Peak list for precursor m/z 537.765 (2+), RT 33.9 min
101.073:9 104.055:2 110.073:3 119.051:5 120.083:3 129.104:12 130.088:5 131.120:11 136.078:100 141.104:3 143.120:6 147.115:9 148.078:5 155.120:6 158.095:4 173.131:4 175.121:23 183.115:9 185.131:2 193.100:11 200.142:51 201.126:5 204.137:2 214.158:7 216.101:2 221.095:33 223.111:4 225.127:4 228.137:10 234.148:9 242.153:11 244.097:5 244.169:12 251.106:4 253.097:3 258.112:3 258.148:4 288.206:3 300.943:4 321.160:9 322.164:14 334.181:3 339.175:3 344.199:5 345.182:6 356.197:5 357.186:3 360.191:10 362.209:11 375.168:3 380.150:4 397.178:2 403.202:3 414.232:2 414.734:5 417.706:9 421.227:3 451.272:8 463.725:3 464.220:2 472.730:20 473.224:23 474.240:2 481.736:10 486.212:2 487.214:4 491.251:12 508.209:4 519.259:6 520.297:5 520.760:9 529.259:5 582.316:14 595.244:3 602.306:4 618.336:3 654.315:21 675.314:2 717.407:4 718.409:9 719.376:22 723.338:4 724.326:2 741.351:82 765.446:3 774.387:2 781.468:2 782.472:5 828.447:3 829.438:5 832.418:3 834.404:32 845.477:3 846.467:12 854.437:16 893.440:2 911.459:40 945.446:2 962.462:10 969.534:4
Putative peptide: YGISYEQSK (secure)
Theoretical neutral mass: 1073.5029 Da | Backbone bonds with an ion: 8 of 8 | Protein: DsbA family oxidoreductase (RAK27_03725, A0AAW9JT37) | Position in protein: 60-68 | Taxon: Carnobacterium maltaromaticum
Fragment assignments: Q immonium at 101.07; y1-H2O at 129.10; y1-NH3 at 130.09; Y immonium at 136.08; y1 at 147.12; a2 at 193.10; b2 at 221.10; y2 at 234.15; int. GIS at 258.15; b3 at 334.18; y3-H2O at 344.20; y3-NH3 at 345.18; y3 at 362.21; int. SYE at 380.15; b4-H2O at 403.20; y4 at 491.25; int. SYEQ at 508.21; y5 at 654.32; y6-H2O at 723.34; y6-NH3 at 724.33; y6 at 741.35; y7 at 854.44; y8-H2O at 893.44; y8 at 911.46
Likely co-fragmented peptide: NIQVQM(+15.99)VPK, charge 2, m/z 536.80; its peaks: b2 at 228.14; y2 at 244.17; b3 at 356.20; y5 at 618.34; y6 at 717.41; b7 at 829.44

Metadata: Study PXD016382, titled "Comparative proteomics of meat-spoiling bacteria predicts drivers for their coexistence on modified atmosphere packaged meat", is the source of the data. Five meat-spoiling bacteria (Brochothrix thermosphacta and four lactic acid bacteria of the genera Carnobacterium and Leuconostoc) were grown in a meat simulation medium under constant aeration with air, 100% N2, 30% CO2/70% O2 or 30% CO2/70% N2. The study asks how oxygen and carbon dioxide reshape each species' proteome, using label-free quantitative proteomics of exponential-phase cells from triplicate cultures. Sample conditions: material: bacterial cells; medium: meat simulation medium; time: exponential growth phase. Proteins were digested with trypsin. Spectra were acquired by HCD fragmentation; the instrument was Q Exactive HF-X.